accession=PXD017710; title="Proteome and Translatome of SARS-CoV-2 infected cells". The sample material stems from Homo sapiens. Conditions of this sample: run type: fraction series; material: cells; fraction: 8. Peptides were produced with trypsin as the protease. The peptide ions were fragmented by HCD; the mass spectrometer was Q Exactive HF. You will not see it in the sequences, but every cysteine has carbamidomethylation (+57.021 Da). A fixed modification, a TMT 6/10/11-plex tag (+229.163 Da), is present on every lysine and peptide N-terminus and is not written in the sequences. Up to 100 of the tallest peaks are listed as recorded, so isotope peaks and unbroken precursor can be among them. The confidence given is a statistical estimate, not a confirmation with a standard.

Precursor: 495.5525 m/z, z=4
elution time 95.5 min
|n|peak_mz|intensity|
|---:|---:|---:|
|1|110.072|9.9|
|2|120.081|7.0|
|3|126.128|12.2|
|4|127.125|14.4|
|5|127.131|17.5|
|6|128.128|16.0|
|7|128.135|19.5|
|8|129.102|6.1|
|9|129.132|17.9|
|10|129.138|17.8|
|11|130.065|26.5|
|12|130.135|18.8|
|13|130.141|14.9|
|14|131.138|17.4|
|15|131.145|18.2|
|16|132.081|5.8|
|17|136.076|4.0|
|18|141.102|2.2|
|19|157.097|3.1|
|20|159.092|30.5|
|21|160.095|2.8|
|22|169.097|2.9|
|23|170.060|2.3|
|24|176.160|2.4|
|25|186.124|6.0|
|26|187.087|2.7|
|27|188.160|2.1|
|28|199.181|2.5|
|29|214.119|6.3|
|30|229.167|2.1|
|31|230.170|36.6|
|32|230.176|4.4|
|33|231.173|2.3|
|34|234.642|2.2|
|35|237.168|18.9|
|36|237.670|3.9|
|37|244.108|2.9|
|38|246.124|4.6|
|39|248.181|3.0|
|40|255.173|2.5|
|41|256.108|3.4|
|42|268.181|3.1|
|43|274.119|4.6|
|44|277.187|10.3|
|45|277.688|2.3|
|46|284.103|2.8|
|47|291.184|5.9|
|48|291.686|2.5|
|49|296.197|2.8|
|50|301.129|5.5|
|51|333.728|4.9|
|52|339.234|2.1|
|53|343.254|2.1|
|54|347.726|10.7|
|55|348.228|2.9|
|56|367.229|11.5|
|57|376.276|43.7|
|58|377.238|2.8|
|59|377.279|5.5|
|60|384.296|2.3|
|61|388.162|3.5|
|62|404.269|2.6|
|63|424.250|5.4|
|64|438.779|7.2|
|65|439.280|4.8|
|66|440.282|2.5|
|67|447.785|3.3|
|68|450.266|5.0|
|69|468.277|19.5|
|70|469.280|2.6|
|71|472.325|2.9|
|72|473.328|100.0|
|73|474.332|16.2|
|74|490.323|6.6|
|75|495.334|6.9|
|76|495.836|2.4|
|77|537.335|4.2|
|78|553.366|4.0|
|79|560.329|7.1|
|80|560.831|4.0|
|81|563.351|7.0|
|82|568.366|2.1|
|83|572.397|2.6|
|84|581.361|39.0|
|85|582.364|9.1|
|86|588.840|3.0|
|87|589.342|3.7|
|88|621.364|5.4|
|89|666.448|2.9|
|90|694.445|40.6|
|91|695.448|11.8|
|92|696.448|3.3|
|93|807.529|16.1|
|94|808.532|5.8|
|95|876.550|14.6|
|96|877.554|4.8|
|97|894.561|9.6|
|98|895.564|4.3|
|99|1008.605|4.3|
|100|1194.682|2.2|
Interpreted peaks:
110.072 → immonium H
126.128 → tag reporter
127.125 → tag reporter
127.131 → tag reporter
128.128 → tag reporter
128.135 → tag reporter
129.102 → int(GV-28)
129.132 → tag reporter
129.138 → tag reporter
130.135 → tag reporter
130.141 → tag reporter
131.138 → tag reporter
131.145 → tag reporter
157.097 → int(GV)
159.092 → immonium W
160.095 → immonium W M+1
186.124 → int(VN-28)
214.119 → int(VN)
230.170 → tag ion
231.173 → tag ion M+1
234.642 → b2^2
237.168 → y2^2
237.670 → y2^2 M+1
244.108 → int(WG)
246.124 → int(SW-28)
256.108 → int(SW-18)
274.119 → int(SW)
291.184 → b3^2
291.686 → b3^2 M+1
301.129 → int(WGG)
339.234 → a1
347.726 → b4^2
348.228 → b4^2 M+1
367.229 → b1
376.276 → y1
377.279 → y1 M+1
388.162 → int(SWGG)
404.269 → b5^2
438.779 → b6-18^2
439.280 → b6-18^2 M+1
447.785 → b6^2
450.266 → b2-18
468.277 → b2
469.280 → b2 M+1
473.328 → y2
474.332 → y2 M+1
553.366 → a3
560.329 → b8-18^2
560.831 → b8-18^2 M+1
563.351 → b3-18
572.397 → y3
581.361 → b3
582.364 → b3 M+1
588.840 → b9-18^2
589.342 → b9-18^2 M+1
666.448 → a4
694.445 → b4
695.448 → b4 M+1
696.448 → b4 M+2
807.529 → b5
808.532 → b5 M+1
876.550 → b6-18
877.554 → b6-18 M+1
894.561 → b6
895.564 → b6 M+1
1194.682 → b9
Best match: HTIIISWGGVNVPK
Confidence in the match: high, 99%
Other possibilities: none in contention
Mods: only the fixed ones | Elemental formula: C87[13C]8H153N21[15N]2O22 | Theoretical neutral mass: 1978.1770 Da | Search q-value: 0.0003 | Species: Homo sapiens